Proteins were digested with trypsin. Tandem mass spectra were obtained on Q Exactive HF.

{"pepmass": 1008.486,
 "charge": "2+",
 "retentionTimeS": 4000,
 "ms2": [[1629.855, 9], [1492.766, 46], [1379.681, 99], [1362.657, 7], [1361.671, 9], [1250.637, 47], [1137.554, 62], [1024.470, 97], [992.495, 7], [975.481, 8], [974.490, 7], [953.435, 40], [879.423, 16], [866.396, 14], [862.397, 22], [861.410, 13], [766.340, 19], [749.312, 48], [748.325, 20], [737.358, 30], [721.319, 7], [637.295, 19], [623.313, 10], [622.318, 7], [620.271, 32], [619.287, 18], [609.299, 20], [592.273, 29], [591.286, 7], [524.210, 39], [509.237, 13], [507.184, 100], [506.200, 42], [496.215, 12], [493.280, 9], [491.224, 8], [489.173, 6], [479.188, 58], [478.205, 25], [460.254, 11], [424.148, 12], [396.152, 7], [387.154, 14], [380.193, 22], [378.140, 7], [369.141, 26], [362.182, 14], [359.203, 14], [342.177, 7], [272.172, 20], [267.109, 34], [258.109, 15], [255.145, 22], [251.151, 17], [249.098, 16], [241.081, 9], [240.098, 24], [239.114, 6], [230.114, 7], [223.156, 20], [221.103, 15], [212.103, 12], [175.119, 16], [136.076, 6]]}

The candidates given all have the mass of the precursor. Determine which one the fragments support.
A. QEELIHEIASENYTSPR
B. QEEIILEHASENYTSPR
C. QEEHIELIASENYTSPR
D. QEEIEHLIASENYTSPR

Pick C, QEEHIELIASENYTSPR. Number of matched b and y ions: 15 for A, 13 for B, 19 for C and 17 for D.

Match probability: 99%
Interpreted peaks: 175.119 y(1), 272.172 y(2), 359.203 y(3), 460.254 y(4), 623.313 y(5), 737.358 y(6), 866.396 y(7), 953.435 y(8), 1024.470 y(9), 1137.554 y(10), 1250.637 y(11), 1379.681 y(12), 1492.766 y(13), 258.109 b(2), 387.154 b(3), 524.210 b(4), 637.295 b(5), 766.340 b(6), 879.423 b(7), 255.145 y(2)-NH3, 342.177 y(3)-NH3, 1361.671 y(12)-H2O, 1362.657 y(12)-NH3, 240.098 b(2)-H2O, 241.081 b(2)-NH3, 369.141 b(3)-H2O, 506.200 b(4)-H2O, 507.184 b(4)-NH3, 619.287 b(5)-H2O, 620.271 b(5)-NH3, 748.325 b(6)-H2O, 749.312 b(6)-NH3, 861.410 b(7)-H2O, 862.397 b(7)-NH3, 974.490 b(8)-H2O, 975.481 b(8)-NH3, 230.114 a(2), 496.215 a(4), 609.299 a(5), 223.156 internal HI-CO, 239.114 internal EH-CO, 249.098 internal EH-H2O, 251.151 internal HI, 267.109 internal EH, 362.182 internal EHI-H2O, 378.140 internal EEH-H2O, 380.193 internal EHI, 396.152 internal EEH, 493.280 internal HIEL, 509.237 internal EEHI, 136.076 immonium Y